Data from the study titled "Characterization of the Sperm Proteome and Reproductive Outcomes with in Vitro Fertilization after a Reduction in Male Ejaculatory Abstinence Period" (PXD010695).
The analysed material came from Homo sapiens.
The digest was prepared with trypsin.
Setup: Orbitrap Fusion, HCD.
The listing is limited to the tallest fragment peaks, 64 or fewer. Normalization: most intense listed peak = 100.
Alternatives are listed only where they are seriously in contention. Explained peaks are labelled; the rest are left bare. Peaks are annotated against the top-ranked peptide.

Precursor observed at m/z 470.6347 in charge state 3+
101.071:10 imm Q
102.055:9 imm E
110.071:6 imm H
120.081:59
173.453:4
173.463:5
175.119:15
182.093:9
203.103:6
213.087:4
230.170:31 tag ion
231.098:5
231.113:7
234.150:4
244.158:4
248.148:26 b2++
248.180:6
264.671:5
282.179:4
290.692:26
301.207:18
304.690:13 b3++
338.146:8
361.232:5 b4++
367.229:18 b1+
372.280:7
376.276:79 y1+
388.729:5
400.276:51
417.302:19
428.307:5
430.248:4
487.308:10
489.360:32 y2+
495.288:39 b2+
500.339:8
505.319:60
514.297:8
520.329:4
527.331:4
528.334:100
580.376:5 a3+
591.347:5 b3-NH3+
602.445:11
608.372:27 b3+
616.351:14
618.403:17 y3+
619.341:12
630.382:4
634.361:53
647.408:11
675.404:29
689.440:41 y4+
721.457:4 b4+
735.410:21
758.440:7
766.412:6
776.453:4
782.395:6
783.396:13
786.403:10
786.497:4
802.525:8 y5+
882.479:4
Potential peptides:
1. [TMT6plex]-HQIIAELK[TMT6plex] | very high, 99%
Modifications: a TMT 6/10/11-plex tag on the N-terminus and a TMT 6/10/11-plex tag on K8
Chemical formula: C59[13C]8H114N14[15N]2O16
Monoisotopic mass: 1408.8808 Da
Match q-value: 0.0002
From protein: Intraflagellar transport protein 81 homolog (IFT81, Q8WYA0)
Species: Homo sapiens
Residues the ladder does not order: none
Probable co-eluting peptide: [TMT6plex]-AVQFTEEK[TMT6plex] [z=3] - 400.276 = b2+, 505.319 = y2+, 528.334 = b3+, 634.361 = y3+, 675.404 = b4+, 735.410 = y4+, 776.453 = b5+, 882.479 = y5+